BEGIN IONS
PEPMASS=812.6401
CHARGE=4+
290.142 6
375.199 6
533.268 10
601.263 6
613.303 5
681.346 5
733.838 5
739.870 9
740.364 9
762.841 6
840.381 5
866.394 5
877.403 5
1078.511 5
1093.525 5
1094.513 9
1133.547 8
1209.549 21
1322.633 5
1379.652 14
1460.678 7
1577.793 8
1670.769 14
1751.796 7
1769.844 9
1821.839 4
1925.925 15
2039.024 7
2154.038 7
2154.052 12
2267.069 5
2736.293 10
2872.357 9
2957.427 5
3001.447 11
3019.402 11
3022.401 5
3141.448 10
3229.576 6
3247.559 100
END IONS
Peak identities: p = 3247.559; b_10 = 1209.549; y_17 = 1925.925; b_12 = 1379.652; y_14 = 1670.769; y_4 = 533.268; y_24 = 2736.293; y_15 = 1769.844; b_9 = 1094.513; b_13^2 = 739.870; b_14 = 1577.793; b_18 = 2039.024; y_15-18 = 1751.796; b_19 = 2154.038; b_3 = 375.199; y_2 = 290.142; b_11 = 1322.633; y_7 = 866.394; y_12^2 = 733.838; b_5 = 613.303
Top hit: VQFHTC[Carbamidomethyl]AIHDLGVVFGKEDLDDAFKDDR - very strong
Elemental formula: C143H215N39O46S
Calculated monoisotopic mass: 3246.5404 Da
Matched intensity: 66%
Bond coverage: 15 of 27
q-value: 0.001
From protein: Tensin-1 (TNS1, Q9HBL0)
Location: 391-418

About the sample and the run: The sample was obtained from Homo sapiens. Protein cleavage by trypsin. These spectra were measured on timsTOF Pro. Fragment m/z values are singly charged equivalents where a charge could be assigned, and as recorded otherwise.